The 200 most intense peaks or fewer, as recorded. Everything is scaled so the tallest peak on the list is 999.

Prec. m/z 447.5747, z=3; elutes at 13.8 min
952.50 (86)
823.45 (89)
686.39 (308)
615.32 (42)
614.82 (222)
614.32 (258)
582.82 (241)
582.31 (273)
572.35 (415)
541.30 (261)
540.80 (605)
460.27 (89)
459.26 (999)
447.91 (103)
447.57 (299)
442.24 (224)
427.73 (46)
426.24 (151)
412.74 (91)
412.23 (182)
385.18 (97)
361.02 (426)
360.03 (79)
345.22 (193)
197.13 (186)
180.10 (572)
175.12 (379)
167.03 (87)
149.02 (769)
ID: LM[Oxidation]KEHNINAVR
Match confidence: 99%
Mods: oxidation on M2 | Elemental formula: C56H97N19O17S | Mass error: -0.6 ppm | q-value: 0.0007 | Order not shown by the fragments: A9-V10
What each peak is: 459.26 y4; 540.80 y9²⁺; 572.35 y5; 175.12 y1; 686.39 y6; 447.57 parent³⁺; 582.31 y10-CH4SO²⁺; 541.30 y9²⁺ M+1; 614.32 y10²⁺; 582.82 y10-CH4SO²⁺ M+1; 442.24 y4-NH3; 614.82 y10²⁺ M+1; 345.22 y3; 197.13 b2-CH4SO; 412.23 y7²⁺; 426.24 parent-CH4SO³⁺; 447.91 parent³⁺ M+1; 385.18 b6²⁺; 823.45 y7; 460.27 y4 M+1; 952.50 y8; 615.32 y10²⁺ M+2

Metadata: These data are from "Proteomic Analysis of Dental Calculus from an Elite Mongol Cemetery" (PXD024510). The sample: organism: Homo sapiens; material: dental calculus (archaeological); extract: SP3 protein extraction, trypsin digest. The peptides result from digestion with trypsin. Mass spectrometer used: Q Exactive.